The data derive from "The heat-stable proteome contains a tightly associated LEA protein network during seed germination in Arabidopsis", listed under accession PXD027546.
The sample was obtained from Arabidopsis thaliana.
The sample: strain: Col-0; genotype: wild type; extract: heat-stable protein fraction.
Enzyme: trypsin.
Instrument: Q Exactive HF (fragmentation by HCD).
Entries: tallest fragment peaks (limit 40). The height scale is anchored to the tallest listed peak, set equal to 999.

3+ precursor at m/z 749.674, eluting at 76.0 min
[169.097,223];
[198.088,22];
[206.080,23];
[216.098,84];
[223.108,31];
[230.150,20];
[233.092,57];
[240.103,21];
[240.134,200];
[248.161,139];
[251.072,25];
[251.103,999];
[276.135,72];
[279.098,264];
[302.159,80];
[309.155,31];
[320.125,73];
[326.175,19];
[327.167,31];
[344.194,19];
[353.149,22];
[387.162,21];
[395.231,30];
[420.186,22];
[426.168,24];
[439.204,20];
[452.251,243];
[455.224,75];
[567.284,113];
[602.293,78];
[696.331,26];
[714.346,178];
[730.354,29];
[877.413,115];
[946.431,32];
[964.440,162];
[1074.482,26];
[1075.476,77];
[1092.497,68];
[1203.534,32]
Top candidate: DYFPAASQFQQSYFN[+0.9840]GFTK (near certain)
PTMs: deamidation on N15; Elemental formula: C106H139N23O32; Explained intensity: 90%; Cleavages seen: 10 of 18; Order taken from the database: D1-Y2, P4-Q10, T18-K19
Labelled peaks:
[169.097,223] [PA internal];
[198.088,22] [SQ-H2O internal];
[206.080,23] [unknown];
[216.098,84] [SQ internal];
[223.108,31] [unknown];
[230.150,20] [y2-H2O];
[233.092,57] [unknown];
[240.103,21] [unknown];
[240.134,200] [PAA internal];
[248.161,139] [y2];
[251.072,25] [unknown];
[251.103,999] [a2];
[276.135,72] [QF internal];
[279.098,264] [b2];
[302.159,80] [unknown];
[309.155,31] [unknown];
[320.125,73] [FN[+0.9840]G internal];
[326.175,19] [unknown];
[327.167,31] [PAAS internal];
[344.194,19] [unknown];
[353.149,22] [unknown];
[387.162,21] [unknown];
[395.231,30] [y3];
[420.186,22] [unknown];
[426.168,24] [b3];
[439.204,20] [y7++];
[452.251,243] [y4];
[455.224,75] [PAASQ internal];
[567.284,113] [y5];
[602.293,78] [PAASQF internal];
[696.331,26] [y6-H2O];
[714.346,178] [y6];
[730.354,29] [unknown];
[877.413,115] [y7];
[946.431,32] [y8-H2O];
[964.440,162] [y8];
[1074.482,26] [y9-H2O];
[1075.476,77] [y9-NH3];
[1092.497,68] [y9];
[1203.534,32] [y10-NH3]